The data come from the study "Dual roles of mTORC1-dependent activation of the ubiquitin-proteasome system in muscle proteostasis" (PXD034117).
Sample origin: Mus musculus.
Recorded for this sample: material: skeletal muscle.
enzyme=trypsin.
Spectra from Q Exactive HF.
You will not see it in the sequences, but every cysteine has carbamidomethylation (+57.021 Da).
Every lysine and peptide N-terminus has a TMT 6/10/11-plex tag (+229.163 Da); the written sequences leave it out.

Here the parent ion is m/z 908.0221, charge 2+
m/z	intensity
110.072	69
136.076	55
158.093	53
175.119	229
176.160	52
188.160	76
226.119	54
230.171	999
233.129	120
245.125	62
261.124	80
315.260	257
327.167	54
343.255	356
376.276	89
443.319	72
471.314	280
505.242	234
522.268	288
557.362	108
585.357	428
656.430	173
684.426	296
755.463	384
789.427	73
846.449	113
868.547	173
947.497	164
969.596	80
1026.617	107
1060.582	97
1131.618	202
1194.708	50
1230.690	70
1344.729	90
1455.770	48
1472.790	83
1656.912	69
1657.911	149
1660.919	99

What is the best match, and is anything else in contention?
LQNVAITGPAVPYSR (prob. 99%)

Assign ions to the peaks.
[(230.171, "cleaved tag"), (585.357, "b_3"), (755.463, "b_5"), (343.255, "b_1"), (684.426, "b_4"), (522.268, "y_4"), (471.314, "b_2"), (315.260, "a_1"), (505.242, "y_4-17"), (175.119, "y_1"), (1131.618, "y_11"), (868.547, "b_6"), (656.430, "a_4"), (947.497, "y_9"), (233.129, "internal-PY-28"), (846.449, "y_8"), (557.362, "a_3"), (1026.617, "b_8"), (1060.582, "y_10"), (1344.729, "y_13"), (1472.790, "y_14"), (261.124, "internal-PY"), (969.596, "b_7"), (789.427, "y_7"), (443.319, "a_2"), (1230.690, "y_12"), (245.125, "y_2-17"), (136.076, "immonium Y"), (327.167, "internal-TGPA"), (226.119, "internal-GPA"), (158.093, "y_1-17"), (1194.708, "b_10"), (1455.770, "y_14-17")]